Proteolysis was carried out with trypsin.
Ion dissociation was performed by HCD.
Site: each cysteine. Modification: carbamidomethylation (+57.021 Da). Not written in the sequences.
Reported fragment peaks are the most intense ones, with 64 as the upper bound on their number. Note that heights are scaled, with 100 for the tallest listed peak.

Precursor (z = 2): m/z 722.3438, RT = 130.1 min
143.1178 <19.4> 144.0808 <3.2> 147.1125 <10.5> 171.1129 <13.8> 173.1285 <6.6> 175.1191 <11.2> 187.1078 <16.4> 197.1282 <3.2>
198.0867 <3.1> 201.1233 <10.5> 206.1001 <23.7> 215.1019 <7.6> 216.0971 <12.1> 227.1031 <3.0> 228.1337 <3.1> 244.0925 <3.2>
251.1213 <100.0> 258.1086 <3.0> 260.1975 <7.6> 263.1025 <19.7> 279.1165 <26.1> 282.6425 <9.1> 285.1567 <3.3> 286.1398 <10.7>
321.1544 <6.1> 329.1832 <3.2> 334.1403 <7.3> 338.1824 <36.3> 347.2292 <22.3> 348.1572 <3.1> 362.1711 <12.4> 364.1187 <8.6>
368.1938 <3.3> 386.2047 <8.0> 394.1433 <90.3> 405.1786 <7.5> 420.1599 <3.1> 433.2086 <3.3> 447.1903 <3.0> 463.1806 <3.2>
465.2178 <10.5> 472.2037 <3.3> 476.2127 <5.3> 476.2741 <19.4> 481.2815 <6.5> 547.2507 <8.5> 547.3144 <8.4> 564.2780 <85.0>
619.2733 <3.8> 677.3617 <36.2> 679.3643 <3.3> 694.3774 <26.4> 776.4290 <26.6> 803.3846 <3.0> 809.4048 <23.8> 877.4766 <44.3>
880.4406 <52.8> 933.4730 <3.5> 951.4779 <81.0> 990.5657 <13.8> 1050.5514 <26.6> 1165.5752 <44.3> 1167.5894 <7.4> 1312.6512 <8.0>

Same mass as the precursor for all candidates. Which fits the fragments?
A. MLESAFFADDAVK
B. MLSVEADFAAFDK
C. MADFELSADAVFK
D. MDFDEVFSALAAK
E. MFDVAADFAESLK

The answer is MFDVAADFAESLK, option E. Match counts for b and y ions: 2 for A, 2 for B, 2 for C, 4 for D and 14 for E.

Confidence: very strong
Identified fragments:
143.1178 int. VA-CO
147.1125 y1
171.1129 int. VA
173.1285 int. SL-CO
187.1078 int. DV-CO
201.1233 int. SL
215.1019 int. DV
251.1213 a2
258.1086 int. AAD
260.1975 y2
263.1025 int. FD
279.1165 b2
286.1398 int. DVA
334.1403 int. ADF
347.2292 y3
348.1572 int. FAE
362.1711 int. FDV
394.1433 b3
405.1786 int. AADF
433.2086 int. FDVA
463.1806 int. DFAE
476.2741 y4
547.3144 y5
694.3774 y6
809.4048 y7
880.4406 y8
933.4730 y9-H2O
951.4779 y9
1050.5514 y10
1165.5752 y11
1312.6512 y12